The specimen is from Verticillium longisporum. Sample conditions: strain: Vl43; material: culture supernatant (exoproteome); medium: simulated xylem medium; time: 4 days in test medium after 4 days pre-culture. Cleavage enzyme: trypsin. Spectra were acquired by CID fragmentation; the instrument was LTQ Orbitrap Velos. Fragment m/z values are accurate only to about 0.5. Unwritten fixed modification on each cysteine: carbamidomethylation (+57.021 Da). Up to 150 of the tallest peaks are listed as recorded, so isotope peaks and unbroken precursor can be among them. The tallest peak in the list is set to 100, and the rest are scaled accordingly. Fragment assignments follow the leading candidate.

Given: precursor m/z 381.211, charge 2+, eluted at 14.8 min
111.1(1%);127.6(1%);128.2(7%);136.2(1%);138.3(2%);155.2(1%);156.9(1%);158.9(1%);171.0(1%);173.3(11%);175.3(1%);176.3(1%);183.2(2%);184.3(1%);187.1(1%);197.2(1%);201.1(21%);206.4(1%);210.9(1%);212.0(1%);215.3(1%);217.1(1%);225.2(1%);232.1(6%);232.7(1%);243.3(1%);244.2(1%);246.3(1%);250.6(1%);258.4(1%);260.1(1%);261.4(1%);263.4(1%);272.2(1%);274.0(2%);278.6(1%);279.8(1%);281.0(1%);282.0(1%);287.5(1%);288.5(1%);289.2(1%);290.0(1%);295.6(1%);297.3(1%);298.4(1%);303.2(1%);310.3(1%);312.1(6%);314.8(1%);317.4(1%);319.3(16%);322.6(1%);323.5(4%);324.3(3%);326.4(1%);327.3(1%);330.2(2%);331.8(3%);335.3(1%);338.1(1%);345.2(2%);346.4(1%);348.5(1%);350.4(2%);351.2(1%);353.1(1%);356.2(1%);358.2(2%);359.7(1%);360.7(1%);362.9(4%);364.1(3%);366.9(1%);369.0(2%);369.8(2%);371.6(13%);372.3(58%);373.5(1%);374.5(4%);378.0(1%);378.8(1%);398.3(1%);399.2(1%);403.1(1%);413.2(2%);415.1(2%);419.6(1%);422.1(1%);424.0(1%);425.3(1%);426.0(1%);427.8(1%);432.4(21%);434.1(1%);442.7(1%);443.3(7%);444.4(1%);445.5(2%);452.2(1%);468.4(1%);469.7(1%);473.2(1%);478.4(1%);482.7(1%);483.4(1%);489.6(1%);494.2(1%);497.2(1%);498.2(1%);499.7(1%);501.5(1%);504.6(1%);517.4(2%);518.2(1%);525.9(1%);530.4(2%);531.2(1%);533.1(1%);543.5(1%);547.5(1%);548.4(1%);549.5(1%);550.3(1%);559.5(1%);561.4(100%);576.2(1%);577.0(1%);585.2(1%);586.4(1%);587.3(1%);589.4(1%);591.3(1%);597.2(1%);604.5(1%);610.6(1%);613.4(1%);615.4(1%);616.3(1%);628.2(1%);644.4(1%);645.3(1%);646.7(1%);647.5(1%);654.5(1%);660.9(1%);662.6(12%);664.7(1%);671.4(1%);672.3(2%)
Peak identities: y2 +GR = 232.1, y3 +S = 319.3, y4 +L = 432.4, y5 +E = 561.4, y6 +T = 662.6, y6++ = 331.8, b2 +VT = 201.1, b3 +E = 330.2, b4 +L = 443.3, a2 = 173.3, precursor-H2O++ = 372.3, b4 M+1 = 444.4
What it could be:
- VTELSGR [near certain]
Calculated monoisotopic mass: 760.4079 Da
Intensity explained: 65%
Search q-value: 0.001
Measured neutral mass: 760.407 Da